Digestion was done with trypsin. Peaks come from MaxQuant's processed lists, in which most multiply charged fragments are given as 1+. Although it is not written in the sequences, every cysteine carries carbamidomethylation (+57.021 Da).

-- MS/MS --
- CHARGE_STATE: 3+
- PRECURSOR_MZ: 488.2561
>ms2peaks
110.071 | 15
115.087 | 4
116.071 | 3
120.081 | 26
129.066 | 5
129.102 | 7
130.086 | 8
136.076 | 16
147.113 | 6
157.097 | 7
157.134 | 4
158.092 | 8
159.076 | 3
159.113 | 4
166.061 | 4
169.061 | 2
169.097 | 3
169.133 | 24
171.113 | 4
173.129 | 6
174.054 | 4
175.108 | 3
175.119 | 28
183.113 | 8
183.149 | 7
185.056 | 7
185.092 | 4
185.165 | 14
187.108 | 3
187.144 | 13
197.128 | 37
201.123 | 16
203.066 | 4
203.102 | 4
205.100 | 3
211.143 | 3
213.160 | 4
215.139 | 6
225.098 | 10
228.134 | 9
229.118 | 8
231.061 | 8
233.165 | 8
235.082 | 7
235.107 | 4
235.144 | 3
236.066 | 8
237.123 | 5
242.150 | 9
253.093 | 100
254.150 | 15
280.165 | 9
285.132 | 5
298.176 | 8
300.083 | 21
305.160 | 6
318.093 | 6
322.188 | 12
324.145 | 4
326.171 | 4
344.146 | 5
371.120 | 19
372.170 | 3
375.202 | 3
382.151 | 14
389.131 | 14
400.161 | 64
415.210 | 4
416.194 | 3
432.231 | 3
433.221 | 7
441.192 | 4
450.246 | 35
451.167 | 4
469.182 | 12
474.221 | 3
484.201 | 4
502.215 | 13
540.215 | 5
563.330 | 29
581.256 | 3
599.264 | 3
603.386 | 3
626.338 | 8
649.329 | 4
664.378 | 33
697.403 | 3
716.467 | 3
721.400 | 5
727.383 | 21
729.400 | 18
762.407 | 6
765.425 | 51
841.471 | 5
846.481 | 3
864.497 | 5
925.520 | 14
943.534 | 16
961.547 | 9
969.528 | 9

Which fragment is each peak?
{"y1 +R": 175.12, "y2 +F": 322.19, "y3 +Q": 450.25, "y4 +I": 563.33, "y5 +T": 664.38, "y6 +T": 765.43, "y7 +V": 864.50, "y8 +P": 961.55, "b2 +ID": 229.12, "b3 +D": 344.15, "b5 +SA": 502.22, "b6 +P": 599.26, "y1-NH3": 158.09, "y2-NH3": 305.16, "y3-NH3": 433.22, "y7-H2O": 846.48, "y8-H2O": 943.53, "b5-H2O": 484.20, "b6-H2O": 581.26, "a2": 201.12, "a5": 474.22, "int PVT-H2O": 280.17, "int PVT": 298.18, "int DDS-H2O": 300.08, "int DDS": 318.09, "int DDSA": 389.13, "F immonium": 120.08}

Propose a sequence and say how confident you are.
IDDSAPVTTIQFR (prob. 0.99)